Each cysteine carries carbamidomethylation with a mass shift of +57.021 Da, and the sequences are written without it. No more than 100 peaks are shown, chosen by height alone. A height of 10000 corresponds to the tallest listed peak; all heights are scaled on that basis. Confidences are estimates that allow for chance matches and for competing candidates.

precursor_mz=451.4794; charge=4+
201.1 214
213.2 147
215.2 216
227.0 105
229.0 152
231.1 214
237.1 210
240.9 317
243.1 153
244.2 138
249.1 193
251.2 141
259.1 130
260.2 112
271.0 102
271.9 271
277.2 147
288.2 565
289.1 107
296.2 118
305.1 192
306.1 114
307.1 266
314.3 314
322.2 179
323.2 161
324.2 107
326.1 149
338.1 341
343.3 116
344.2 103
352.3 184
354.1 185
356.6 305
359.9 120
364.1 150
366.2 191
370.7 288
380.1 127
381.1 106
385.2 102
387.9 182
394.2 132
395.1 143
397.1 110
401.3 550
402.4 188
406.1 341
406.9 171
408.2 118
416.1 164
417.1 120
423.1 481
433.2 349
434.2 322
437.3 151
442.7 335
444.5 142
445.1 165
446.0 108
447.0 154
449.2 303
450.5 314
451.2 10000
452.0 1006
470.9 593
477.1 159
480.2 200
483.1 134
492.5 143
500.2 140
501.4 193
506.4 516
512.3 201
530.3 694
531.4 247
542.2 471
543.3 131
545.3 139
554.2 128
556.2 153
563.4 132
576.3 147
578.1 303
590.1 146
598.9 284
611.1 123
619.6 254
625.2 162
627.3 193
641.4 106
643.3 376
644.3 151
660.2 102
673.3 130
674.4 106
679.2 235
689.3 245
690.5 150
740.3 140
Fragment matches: y3 (449.2), y4 (578.1), y5 (679.2), b3 (343.3), b4 (480.2), b5 (627.3), b6 (740.3), b6 2+ (370.7), b7 2+ (406.1), b8 2+ (470.9), b9 2+ (506.4)
Proposed peptides:
* RSVHFIAEALTENCR: 99%
Modifications: only the fixed ones
Theoretical neutral mass: 1801.8894 Da
Error: -0.5 ppm
From protein: Cyclo(L-leucyl-L-leucyl) synthase (yvmC, O34351)
Protein positions: 9-23
Residues the ladder does not order: R1-V3, N13-R15

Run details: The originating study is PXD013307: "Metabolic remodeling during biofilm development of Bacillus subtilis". Organism: Bacillus subtilis subsp. subtilis NCIB 3610 = ATCC 6051 = DSM 10. Conditions of this sample: strain: NCIB 3610; material: pellicle biofilm cells; time: 28 h. The protease here was trypsin. The fragments were produced by HCD. Fragment tolerance: 0.5 m/z.